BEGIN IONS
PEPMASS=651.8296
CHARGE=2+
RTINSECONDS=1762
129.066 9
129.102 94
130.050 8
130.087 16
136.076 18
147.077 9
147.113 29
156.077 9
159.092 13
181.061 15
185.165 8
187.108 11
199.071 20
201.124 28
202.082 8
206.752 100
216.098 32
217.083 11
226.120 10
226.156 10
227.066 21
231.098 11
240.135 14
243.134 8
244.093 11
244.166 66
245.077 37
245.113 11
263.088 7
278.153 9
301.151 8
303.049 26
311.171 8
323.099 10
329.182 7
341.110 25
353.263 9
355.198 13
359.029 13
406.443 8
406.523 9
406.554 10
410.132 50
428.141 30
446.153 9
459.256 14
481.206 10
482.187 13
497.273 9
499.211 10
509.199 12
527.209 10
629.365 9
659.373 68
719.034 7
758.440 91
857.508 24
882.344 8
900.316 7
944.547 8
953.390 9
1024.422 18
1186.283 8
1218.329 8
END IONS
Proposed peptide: EDNSVVSLSQPK (0.99)
Formula: C54H91N15O22
Calculated monoisotopic mass: 1301.6463 Da
Share of listed intensity explained: 49%
Cleavages seen: 8 of 11
Protein match: Transitional endoplasmic reticulum ATPase (VCP, P55072)
Residues: 34-45
Organism: Homo sapiens
Peptide ends: one end was not made by the enzyme
Residues whose order the peaks leave open: E1-D2, S7-L8, S9-Q10
Labelled peaks:
mz,ion
129.102,y1-H2O+
130.087,y1-NH3+
147.113,y1+
217.083,a2+
226.156,y2-H2O+
227.066,b2-H2O+
244.166,y2+
245.077,b2+
301.151,int NSV
311.171,int LSQ-H2O
329.182,int LSQ
341.110,b3-H2O+
355.198,y3-NH3+
428.141,b4-H2O+
446.153,b4+
459.256,y4+
527.209,b5-H2O+
659.373,y6+
758.440,y7+
857.508,y8+
944.547,y9+

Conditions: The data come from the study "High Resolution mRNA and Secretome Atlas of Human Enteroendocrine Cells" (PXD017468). The sample material stems from Homo sapiens. Experimental condition: material: organoid conditioned medium; treatment: forskolin; dose: 10 µM; time: 24 h secretion after 5 days differentiation; extract: 10 kDa filtrate, endogenous peptides. Cleavage enzyme: trypsin. Instrument = Q Exactive HF; fragmentation = HCD.